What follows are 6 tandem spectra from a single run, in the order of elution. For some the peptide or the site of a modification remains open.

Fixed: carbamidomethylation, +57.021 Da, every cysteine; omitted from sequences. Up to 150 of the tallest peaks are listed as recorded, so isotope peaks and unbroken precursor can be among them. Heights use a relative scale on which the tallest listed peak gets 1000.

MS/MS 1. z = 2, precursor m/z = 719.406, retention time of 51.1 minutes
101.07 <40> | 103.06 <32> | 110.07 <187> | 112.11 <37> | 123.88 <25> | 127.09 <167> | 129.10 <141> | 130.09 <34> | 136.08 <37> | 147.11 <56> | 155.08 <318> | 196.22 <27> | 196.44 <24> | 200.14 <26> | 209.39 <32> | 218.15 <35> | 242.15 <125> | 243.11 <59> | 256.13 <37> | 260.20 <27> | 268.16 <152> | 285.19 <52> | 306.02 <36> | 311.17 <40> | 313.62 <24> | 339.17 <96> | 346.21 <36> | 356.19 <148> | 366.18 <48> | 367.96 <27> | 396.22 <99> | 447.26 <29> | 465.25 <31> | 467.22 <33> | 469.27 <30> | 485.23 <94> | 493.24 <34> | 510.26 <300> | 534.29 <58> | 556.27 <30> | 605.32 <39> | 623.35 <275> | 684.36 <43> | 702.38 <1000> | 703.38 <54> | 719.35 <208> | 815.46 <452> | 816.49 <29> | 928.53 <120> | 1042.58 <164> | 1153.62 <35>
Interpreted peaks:
147.11 y1 +K
218.15 y2 +A
346.21 y4 +GA
447.26 y5 +T
534.29 y6 +S
605.32 y7 +A
702.38 y8 +P
815.46 y9 +I
1042.58 y11 +NI
155.08 b2 +(+26.02)-GA
268.16 b3 +L
396.22 b4 +Q
510.26 b5 +N
623.35 b6 +I
129.10 y1-H2O
130.09 y1-NH3
200.14 y2-H2O
684.36 y8-H2O
1153.62 y12-NH3
493.24 b5-NH3
127.09 a2
242.15 LQ internal
243.11 QN internal
256.13 PAS internal
356.19 LQN internal
469.27 LQNI internal
485.23 PASTGA internal
101.07 immonium Q
703.38 y8 iso1
Likeliest peptide: (+26.02)-GALQNIIPASTGAAK
ID confidence: 90%
Calculated mass: 1436.7987 Da
Precursor neutral mass: 1436.797 Da

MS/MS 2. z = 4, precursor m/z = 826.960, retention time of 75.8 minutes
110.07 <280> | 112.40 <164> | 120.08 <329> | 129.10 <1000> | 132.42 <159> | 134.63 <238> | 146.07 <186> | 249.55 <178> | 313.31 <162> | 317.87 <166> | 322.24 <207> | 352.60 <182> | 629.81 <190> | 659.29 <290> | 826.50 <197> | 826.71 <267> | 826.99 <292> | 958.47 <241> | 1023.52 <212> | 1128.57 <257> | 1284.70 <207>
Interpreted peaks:
659.29 y5
958.47 y8 +SVL
1128.57 y10 +GI
1023.52 y18++
110.07 immonium H
Likeliest peptide: LPHSVLLEIQKELLDYKGVGISVLEMSHR as its M+1 isotope
ID confidence: 55%
Other contenders: anything else, 45%
Precursor neutral mass: 3303.811 Da (M+1 peak)

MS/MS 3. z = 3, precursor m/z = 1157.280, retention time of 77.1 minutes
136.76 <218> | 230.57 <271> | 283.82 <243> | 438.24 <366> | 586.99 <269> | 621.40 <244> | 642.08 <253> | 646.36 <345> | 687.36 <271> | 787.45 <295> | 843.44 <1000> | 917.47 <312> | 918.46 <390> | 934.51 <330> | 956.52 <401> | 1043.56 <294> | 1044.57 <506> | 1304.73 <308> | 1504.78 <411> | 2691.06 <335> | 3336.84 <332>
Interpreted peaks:
438.24 y3 +YQK
918.46 y7
646.36 y10++ +ILF
787.45 b6
934.51 b7 +F
1504.78 b13-H2O
Likeliest peptide: QFREILFSVDSSINQSIGGVILFHETLYQK as its M+1 isotope
ID confidence: 55%
Other contenders: anything else, 45%
Precursor neutral mass: 3468.818 Da (M+1 peak)

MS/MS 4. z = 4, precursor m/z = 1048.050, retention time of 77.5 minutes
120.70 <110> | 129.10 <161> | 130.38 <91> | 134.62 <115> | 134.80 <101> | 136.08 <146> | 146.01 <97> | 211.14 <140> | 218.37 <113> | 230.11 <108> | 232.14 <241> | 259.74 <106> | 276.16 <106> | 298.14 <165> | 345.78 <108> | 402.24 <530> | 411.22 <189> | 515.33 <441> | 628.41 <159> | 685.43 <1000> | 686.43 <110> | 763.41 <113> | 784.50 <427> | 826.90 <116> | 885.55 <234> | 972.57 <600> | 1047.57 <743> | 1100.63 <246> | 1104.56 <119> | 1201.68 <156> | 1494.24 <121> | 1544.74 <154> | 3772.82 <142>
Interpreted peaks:
232.14 y2 +GR
402.24 y4 +GL
515.33 y5 +I
628.41 y6 +I
685.43 y7 +G
784.50 y8 +V
885.55 y9 +T
972.57 y10 +S
1100.63 y11 +Q
1201.68 y12 +T
211.14 b2 +LP
411.22 b4 +EA
230.11 TQ internal
298.14 PEA internal
136.08 immonium Y
Likeliest peptide: LPEAIEEVKN(+0.98)GGWTSWKPLWLCGYGLTQSTVGIIGLGR as its M+2 isotope
ID confidence: 65%
Other contenders: LPEAIEEVKNGGWTSWKPLWLCGYGLTQSTVGIIGLGR as its M+3 isotope, 25%
The 1 Da shift has two readings: isotope or deamidation.
Precursor neutral mass: 4188.171 Da (M+2 peak)

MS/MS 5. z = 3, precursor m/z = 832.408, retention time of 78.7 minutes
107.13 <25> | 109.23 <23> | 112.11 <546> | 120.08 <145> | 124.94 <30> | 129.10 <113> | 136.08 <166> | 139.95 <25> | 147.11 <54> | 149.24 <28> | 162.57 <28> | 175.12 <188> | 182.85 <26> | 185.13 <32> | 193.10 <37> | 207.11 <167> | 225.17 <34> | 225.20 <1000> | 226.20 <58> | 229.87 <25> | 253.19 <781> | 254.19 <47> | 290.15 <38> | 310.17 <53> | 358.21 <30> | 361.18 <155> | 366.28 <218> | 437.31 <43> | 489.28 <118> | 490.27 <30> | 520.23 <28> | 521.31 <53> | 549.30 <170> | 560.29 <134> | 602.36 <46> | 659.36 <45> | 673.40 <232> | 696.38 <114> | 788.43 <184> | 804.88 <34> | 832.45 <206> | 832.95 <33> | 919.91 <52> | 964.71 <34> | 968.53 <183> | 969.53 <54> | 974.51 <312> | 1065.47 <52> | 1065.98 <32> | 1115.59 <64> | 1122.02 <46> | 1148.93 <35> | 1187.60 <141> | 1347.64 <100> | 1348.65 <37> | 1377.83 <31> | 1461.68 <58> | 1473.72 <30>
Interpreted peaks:
175.12 y1 +R
290.15 y2 +D
361.18 y3 +A
489.28 y4 +K
602.36 y5 +L
673.40 y6 +A
788.43 y7 +D
974.51 y8 +W
1187.60 y10 +NV
1347.64 y11 +C
1461.68 y12 +N
804.88 y13++ +F
919.91 y15++ +DD
1065.47 y18++ +AGY
1122.02 y19++ +L
253.19 b2 +(+26.02)-LL
366.28 b3 +L
437.31 b4 +A
112.11 a1
225.20 a2
185.13 LA internal
120.08 immonium F
136.08 immonium Y
226.20 a2 iso1
254.19 b2 iso1
1065.98 y18++ iso1
Likeliest peptide: (+26.02)-LLLAGYDDFNCNVWDALKADR
ID confidence: 85%
Other contenders: anything else, 15%
Calculated mass: 2494.1951 Da
Precursor neutral mass: 2494.202 Da

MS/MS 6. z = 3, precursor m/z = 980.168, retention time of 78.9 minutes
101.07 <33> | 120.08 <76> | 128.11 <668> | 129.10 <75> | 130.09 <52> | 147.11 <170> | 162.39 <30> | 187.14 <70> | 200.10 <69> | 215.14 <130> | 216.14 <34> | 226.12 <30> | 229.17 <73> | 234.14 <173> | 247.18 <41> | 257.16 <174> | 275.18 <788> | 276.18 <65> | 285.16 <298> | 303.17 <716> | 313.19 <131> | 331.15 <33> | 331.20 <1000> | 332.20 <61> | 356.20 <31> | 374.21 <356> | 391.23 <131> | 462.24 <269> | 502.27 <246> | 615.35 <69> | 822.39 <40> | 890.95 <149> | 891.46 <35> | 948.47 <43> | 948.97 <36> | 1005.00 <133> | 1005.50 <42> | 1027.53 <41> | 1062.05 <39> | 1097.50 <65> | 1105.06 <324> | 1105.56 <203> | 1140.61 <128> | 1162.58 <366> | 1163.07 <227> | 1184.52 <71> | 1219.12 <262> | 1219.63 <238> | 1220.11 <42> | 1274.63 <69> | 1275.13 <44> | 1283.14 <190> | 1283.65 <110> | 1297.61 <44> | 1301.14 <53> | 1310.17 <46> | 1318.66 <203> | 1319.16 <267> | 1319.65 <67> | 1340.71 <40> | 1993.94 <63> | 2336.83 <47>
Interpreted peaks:
147.11 y1 +K
234.14 y2 +S
331.20 y3 +P
462.24 y4 +M
822.39 y7 +SCL
1097.50 y10 +SST
1184.52 y11 +S
1297.61 y12 +L
890.95 y16++
948.47 y17++ +D
1005.00 y18++ +I
1105.06 y20++ +SI
1162.58 y21++ +D
1219.12 y22++ +L
1283.14 y23++ +Q
1318.66 y24++ +A
303.17 b2 +(+42.01)-IF
374.21 b3 +A
502.27 b4 +Q
615.35 b5 +L
129.10 y1-H2O
130.09 y1-NH3
216.14 y2-H2O
313.19 y3-H2O
1274.63 y23-NH3++
1310.17 y24-NH3++
285.16 b2-H2O
356.20 b3-H2O
1140.61 b10-H2O
128.11 a1
275.18 a2
200.10 AQ internal
101.07 immonium Q
120.08 immonium F
276.18 a2 iso1
332.20 y3 iso1
891.46 y16++ iso1
948.97 y17++ iso1
1005.50 y18++ iso1
1105.56 y20++ iso1
1163.07 y21++ iso1
1219.63 y22++ iso1
1275.13 y23-NH3++ iso1
1283.65 y23++ iso1
1319.16 y24++ iso1
1319.65 y24++ iso2
Likeliest peptide: (+42.01)-IFAQLDSIIDDRVILSSSTSCLMPSK
ID confidence: 85%
Other contenders: anything else, 15%
Calculated mass: 2937.4827 Da
Precursor neutral mass: 2937.482 Da

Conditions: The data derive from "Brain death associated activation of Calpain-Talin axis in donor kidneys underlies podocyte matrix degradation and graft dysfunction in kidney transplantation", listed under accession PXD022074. Taxonomy: Homo sapiens. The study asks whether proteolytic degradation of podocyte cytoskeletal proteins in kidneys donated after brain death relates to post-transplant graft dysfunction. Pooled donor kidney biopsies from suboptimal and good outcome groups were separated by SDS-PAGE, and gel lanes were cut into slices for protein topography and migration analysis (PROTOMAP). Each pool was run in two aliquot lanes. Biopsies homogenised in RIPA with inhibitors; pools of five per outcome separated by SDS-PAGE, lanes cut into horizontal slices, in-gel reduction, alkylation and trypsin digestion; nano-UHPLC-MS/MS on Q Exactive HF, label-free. Conditions of this sample: run type: fraction series; material: kidney cortex biopsy, pooled; fraction: gel slice 16. The proteins underwent trypsin digestion. These spectra were measured on Q Exactive HF.